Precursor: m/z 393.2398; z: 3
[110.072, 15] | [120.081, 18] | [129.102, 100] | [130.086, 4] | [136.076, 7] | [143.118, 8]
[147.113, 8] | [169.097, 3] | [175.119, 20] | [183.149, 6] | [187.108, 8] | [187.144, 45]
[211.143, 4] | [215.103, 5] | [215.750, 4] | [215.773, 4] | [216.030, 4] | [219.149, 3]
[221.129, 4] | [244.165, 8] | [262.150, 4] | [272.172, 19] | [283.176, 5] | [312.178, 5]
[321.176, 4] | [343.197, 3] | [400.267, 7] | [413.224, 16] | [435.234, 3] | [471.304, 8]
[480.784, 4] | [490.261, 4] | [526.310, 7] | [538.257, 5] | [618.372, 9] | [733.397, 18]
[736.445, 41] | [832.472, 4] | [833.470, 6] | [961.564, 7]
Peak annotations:
y(1)+ +R 175.119
y(2)+ +H 312.178
y(3)+ +T 413.224
y(4)+ +I 526.310
y(6)+ +PL 736.445
b(2)+ +VD 215.103
a(2)+ 187.108
internal DVK 343.197
imm(H) 110.072
Peptide matches:
* VDVKPLITHR | high
Modified residues: none; Elemental formula: C53H92N16O14; Calculated mass: 1176.6979 Da; Share of listed intensity explained: 26%; Bond coverage: 6 of 9; Protein match: Enoyl reductase (ER) domain-containing protein (LOC100834423, I1I971); Order not fixed by the main ion series: V1-D2, V3-K4, P5-L6

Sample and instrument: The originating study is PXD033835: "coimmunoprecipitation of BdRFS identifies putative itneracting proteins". The specimen is from Brachypodium distachyon. Sample conditions: material: leaf; health: healthy; extract: co-immunoprecipitation eluate, in-gel trypsin digest. The protein sample was treated with trypsin for digestion. These spectra were measured on Q Exactive HF. Where isotope peaks gave a fragment's charge, it was converted to its singly charged m/z.